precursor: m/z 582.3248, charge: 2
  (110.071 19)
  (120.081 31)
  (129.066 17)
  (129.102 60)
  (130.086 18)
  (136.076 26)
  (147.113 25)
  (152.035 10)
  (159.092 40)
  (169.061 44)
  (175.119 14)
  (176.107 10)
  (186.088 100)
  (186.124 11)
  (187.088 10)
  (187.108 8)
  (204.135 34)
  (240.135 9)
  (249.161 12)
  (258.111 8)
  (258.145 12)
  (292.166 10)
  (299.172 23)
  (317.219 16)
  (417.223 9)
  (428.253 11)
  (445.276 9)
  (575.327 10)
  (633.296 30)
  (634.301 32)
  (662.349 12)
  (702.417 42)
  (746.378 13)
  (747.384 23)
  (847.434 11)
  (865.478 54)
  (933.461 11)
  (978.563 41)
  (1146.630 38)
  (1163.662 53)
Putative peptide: GQLYKEQLGK
Match probability: 99%
Calculated mass: 1162.6346 Da | Precursor error: +0.4 ppm | Bond coverage: 7 of 9 | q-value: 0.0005 | Observed mass: 1162.635 Da | Cleavage: one end was not made by the enzyme | Residues whose order the peaks leave open: G1-Q2, K5-E6
Fragment matches: 186.088 b2, 129.102 y1-18, 865.478 y7, 169.061 b2-17, 702.417 y6, 978.563 y8, 204.135 y2, 136.076 imm(Y), 147.113 y1, 299.172 b3, 130.086 y1-17, 317.219 y3, 258.145 internal KE, 186.124 y2-18, 428.253 y4-17, 847.434 b7, 292.166 internal YK, 445.276 y4, 240.135 internal KE-18, 258.111 internal EQ, 187.108 y2-17

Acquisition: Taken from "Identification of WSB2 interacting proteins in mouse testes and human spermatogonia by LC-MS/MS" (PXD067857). The study's record names Homo sapiens and Mus musculus. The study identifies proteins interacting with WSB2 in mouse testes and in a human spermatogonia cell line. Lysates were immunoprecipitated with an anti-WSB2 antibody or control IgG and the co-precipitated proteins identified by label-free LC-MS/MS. The sample was digested using trypsin. Instrument of acquisition: Orbitrap Fusion Lumos. The peak lists were processed by MaxQuant, which moves fragments of known charge to their 1+ m/z.